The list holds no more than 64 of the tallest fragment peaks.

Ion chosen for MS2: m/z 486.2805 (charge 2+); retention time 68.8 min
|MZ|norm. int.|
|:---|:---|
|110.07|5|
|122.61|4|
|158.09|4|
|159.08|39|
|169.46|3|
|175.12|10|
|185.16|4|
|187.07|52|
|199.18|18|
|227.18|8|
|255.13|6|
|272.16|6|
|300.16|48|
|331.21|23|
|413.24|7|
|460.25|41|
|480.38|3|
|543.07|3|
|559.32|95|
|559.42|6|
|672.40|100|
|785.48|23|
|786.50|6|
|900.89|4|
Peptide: DALLVEGVR, probability 0.99
Mass error: +1.7 ppm
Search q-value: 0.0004
Organism: Hypsibius exemplaris
Residues whose order the peaks leave open: D1-A2, G7-V8
Ion assignments: y1-NH3 = 158.09, a2 = 159.08, y1 = 175.12, b2 = 187.07, int. LL-CO = 199.18, int. LL = 227.18, a3 = 272.16, b3 = 300.16, y3 = 331.21, b4 = 413.24, y4 = 460.25, y5 = 559.32, y6 = 672.40, y7 = 785.48

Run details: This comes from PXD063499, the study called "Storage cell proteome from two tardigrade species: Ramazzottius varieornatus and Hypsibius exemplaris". Organisms in this study: Ramazzottius varieornatus and Hypsibius exemplaris. The sample: material: storage cells; treatment: starved 48 h. The protease here was trypsin. Fragmentation by HCD; spectra measured on Orbitrap Exploris 480.